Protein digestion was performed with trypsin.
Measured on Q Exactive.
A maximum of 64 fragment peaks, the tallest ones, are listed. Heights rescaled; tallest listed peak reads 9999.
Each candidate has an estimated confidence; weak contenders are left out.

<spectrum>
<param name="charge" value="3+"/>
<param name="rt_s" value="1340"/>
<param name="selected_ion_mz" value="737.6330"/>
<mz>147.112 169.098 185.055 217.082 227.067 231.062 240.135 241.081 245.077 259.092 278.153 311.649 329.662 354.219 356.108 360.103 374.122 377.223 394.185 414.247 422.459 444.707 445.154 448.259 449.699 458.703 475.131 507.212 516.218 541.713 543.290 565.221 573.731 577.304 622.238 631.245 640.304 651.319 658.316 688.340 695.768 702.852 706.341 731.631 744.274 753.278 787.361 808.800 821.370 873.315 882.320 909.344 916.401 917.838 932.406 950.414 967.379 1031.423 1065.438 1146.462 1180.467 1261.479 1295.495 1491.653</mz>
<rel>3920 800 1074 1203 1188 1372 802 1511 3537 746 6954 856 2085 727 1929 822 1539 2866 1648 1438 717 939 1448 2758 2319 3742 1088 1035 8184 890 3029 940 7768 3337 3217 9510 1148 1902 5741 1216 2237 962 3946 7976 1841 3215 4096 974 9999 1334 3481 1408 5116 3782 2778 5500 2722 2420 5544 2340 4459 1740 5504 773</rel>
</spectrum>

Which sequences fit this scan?
RKEEDEEDDDEDEEAVMK
Confidence: near certain, 99%

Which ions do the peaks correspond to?
147.11 y1, 217.08 int(ED-CO), 227.07 int(ED-H2O), 231.06 int(DD), 241.08 int(EE-H2O), 245.08 int(ED), 259.09 int(EE), 278.15 y2, 329.66 b5++, 356.11 int(EED-H2O), 360.10 int(EDD), 374.12 int(EED), 377.22 y3, 394.19 b6++, 414.25 b3, 445.15 int(DEEA), 448.26 y4, 449.70 b7-H2O++, 458.70 b7++, 475.13 int(EDDD), 507.21 b8-H2O++, 516.22 b8++, 543.29 b4, 565.22 b9-NH3++, 573.73 b9++, 577.30 y5, 622.24 b10-H2O++, 631.25 b10++, 640.30 b5-H2O, 658.32 b5, 688.34 y6-H2O, 695.77 b11++, 706.34 y6, 731.63 precursor-H2O+++, 744.27 b12-H2O++, 753.28 b12++, 787.36 b6, 808.80 b13-H2O++, 821.37 y7, 873.32 b14-H2O++, 882.32 b14++, 916.40 b7, 917.84 b15++, 932.41 y8-H2O, 950.41 y8, 967.38 b16++, 1031.42 b8, 1065.44 y9, 1146.46 b9, 1180.47 y10, 1261.48 b10, 1295.50 y11

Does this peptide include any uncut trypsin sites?
The missed-cleavage count is 2, with no cut after R1 and K2.